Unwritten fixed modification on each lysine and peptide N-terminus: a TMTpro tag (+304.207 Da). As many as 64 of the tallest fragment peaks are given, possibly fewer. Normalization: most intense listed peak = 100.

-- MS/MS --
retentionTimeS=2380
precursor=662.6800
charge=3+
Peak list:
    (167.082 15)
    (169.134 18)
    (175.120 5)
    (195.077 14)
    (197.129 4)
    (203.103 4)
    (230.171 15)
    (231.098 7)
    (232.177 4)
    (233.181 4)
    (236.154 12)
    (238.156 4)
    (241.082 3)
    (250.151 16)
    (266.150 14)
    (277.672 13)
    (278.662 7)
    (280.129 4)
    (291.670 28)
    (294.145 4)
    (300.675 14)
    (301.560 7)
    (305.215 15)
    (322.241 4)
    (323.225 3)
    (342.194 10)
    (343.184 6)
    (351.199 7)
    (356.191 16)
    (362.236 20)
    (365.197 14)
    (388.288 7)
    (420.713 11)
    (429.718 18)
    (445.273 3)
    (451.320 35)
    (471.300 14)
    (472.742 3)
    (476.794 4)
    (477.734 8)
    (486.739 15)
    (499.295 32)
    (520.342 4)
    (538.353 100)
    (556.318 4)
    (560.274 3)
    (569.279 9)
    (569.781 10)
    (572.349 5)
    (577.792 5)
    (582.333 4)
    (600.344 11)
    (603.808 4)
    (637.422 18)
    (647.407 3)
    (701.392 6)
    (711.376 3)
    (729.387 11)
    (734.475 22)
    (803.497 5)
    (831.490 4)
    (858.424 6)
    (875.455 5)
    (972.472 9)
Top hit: GHTEENLS[+79.9663]PVSK
Chance of being right: 0.99
PTMs: phosphorylation on S8
Backbone bonds with an ion: 10 of 11
Protein: Soluble lamin-associated protein of 75 kDa (Fam169a, Q5XG69)
Protein's organism: Mus musculus
Order taken from the database: L7-S8
Interpreted peaks: [(169.134, "int(PV-CO)"), (197.129, "int(PV)"), (203.103, "int(TE-CO)"), (231.098, "int(TE)"), (250.151, "b(2)++"), (291.670, "b(3)-H2O++"), (300.675, "b(3)++"), (305.215, "intact tag"), (356.191, "b(4)-H2O++"), (362.236, "b(1)"), (365.197, "b(4)++"), (420.713, "b(5)-H2O++"), (429.718, "b(5)++"), (451.320, "y(1)"), (471.300, "a(2)"), (477.734, "b(6)-H2O++"), (486.739, "b(6)++"), (499.295, "b(2)"), (520.342, "y(2)-H2O"), (538.353, "y(2)"), (572.349, "a(3)"), (577.792, "b(8)-H3PO4++"), (582.333, "b(3)-H2O"), (600.344, "b(3)"), (637.422, "y(3)"), (701.392, "a(4)"), (711.376, "b(4)-H2O"), (729.387, "b(4)"), (734.475, "y(4)"), (803.497, "y(5)-H3PO4"), (858.424, "b(5)"), (972.472, "b(6)")]

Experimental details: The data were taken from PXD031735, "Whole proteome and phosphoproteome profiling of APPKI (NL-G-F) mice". The sample originates from Mus musculus. Conditions of this sample: material: brain. Protease for the digest: trypsin. The spectra come from Q Exactive HF, and fragmentation was by HCD.